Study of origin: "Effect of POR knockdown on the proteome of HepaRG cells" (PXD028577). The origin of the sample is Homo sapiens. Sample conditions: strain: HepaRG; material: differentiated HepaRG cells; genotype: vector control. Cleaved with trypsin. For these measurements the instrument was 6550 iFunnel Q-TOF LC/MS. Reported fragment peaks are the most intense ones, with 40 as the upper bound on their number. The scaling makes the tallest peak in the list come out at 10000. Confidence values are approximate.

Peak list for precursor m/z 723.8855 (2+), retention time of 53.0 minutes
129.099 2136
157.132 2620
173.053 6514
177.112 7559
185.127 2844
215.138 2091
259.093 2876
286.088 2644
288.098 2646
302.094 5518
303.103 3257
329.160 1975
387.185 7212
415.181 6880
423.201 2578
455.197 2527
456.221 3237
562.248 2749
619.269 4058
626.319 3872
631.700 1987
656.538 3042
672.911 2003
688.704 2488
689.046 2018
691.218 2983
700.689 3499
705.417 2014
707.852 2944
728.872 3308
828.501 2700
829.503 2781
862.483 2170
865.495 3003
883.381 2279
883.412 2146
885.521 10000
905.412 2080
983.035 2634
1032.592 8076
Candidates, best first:
1. (carb)-EEIFGPVMQILK: low
Peaks accounted for: 828.501 y(7), 885.521 y(8), 1032.592 y(9), 173.053 b(1), 302.094 b(2), 415.181 b(3), 562.248 b(4), 619.269 b(5), 387.185 a(3), 829.503 y(7) isotope